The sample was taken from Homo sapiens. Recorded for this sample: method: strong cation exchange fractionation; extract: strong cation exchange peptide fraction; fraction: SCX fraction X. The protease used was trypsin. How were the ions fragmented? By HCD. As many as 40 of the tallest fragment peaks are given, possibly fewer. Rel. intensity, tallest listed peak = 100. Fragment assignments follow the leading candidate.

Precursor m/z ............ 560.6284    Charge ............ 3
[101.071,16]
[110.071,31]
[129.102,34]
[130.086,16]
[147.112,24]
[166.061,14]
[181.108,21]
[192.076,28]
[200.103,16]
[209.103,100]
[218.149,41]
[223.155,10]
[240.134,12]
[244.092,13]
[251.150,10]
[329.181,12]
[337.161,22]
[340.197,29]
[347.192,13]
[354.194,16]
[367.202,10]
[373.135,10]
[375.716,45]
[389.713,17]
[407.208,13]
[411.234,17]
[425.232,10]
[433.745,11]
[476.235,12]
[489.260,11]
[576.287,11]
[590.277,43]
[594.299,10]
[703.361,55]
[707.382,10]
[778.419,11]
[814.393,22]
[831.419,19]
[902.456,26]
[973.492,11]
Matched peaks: 147.112 y(1); 218.149 y(2); 347.192 y(3); 476.235 y(4); 590.277 y(5); 703.361 y(6); 831.419 y(7); 902.456 y(8); 973.492 y(9); 209.103 b(2); 337.161 b(3); 594.299 b(5); 707.382 b(6); 354.194 b(6) 2+; 778.419 b(7); 389.713 b(7) 2+; 425.232 b(8) 2+; 489.260 b(9) 2+; 129.102 y(1)-H2O; 130.086 y(1)-NH3; 329.181 y(3)-H2O; 814.393 y(7)-NH3; 407.208 y(7)-H2O 2+; 576.287 b(5)-H2O; 181.108 a(2); 200.103 int. AQ; 244.092 int. NE; 373.135 int. NEE; 101.071 imm. Q; 110.071 imm. H
Best hit: AHQKELAAQLNEEAK 99%
Molecular formula: C71H118N22O25
Calculated mass: 1678.8638 Da
Precursor error: -0.3 ppm
Share of listed intensity explained: 78%
Organism: Homo sapiens
Order taken from the database: A1-H2, K4-E5